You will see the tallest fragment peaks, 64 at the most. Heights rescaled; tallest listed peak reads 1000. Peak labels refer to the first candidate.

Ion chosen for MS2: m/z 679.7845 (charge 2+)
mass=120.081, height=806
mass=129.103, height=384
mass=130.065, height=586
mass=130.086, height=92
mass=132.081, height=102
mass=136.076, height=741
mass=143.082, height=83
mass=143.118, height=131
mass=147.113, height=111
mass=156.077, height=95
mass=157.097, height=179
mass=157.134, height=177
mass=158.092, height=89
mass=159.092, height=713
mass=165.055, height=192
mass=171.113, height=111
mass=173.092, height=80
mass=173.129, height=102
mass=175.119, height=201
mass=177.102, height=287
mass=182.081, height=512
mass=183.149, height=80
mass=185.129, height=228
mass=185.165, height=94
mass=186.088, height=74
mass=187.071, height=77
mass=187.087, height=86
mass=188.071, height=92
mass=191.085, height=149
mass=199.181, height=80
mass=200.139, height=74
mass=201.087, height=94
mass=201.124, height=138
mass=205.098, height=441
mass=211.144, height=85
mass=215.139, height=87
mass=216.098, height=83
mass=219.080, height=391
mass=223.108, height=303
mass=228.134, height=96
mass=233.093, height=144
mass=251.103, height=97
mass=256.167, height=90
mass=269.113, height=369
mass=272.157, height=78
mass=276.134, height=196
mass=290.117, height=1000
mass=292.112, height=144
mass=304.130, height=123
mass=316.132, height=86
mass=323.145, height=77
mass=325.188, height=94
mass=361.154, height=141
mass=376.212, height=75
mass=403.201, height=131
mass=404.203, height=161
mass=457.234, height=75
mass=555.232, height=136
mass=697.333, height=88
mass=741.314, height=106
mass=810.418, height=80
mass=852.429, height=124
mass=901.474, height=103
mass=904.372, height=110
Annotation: y1 +Y (182.081); y2 +S (269.113); b2 +TM (233.093); b3 +G (290.117); b5 +HQ (555.232); b6 +W (741.314); b7 +Y (904.372); y2-H2O (251.103); a2 (205.098); int GHQ (323.145); imm Y (136.076); imm W (159.092)
Proposed peptides:
  TMGHQWYWSY: 99%
Modifications: none
Elemental formula: C65H79N15O16S
Theoretical neutral mass: 1357.5550 Da
Error: -0.4 ppm
Explained intensity: 36%
Bonds covered: 7 of 9
Observed mass: 1357.554 Da
Specificity: one end was not made by the enzyme
Residues whose order the peaks leave open: T1-M2, H4-Q5

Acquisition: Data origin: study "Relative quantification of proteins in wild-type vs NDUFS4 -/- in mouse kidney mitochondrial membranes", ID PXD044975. The specimen is from Mus musculus. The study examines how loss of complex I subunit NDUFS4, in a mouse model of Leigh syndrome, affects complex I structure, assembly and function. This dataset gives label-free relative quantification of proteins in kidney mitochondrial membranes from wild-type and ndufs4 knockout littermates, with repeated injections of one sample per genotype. Proteins were cut into peptides with trypsin. Measured on Q Exactive HF (HCD).